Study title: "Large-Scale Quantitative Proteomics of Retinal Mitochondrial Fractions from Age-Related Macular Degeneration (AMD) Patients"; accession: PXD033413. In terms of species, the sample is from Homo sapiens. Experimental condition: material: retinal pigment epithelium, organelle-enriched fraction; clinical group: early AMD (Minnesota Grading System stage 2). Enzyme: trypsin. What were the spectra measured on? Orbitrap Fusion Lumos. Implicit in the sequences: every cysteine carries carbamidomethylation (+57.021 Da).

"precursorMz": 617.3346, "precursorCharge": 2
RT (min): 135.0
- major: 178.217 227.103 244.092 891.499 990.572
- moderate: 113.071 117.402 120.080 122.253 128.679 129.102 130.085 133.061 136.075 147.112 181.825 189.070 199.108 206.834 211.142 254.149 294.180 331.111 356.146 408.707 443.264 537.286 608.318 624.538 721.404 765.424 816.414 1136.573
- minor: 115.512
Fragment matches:
ion	m/z
y1	147.112
y2	294.180
y4	537.286
y5	608.318
y6	721.404
y8	891.499
y9	990.572
b2	244.092
y1-H2O	129.102
y1-NH3	130.085
immonium F	120.080
Match: DQVGILAGWFK (0.99)
Modifications: none
Monoisotopic mass: 1232.6554 Da
Mass error: -0.6 ppm
Intensity explained: 40%
Backbone bonds with an ion: 7 of 10
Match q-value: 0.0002
From protein: Protein Smaug homolog 2 (SAMD4B, Q5PRF9)
Taxon: Homo sapiens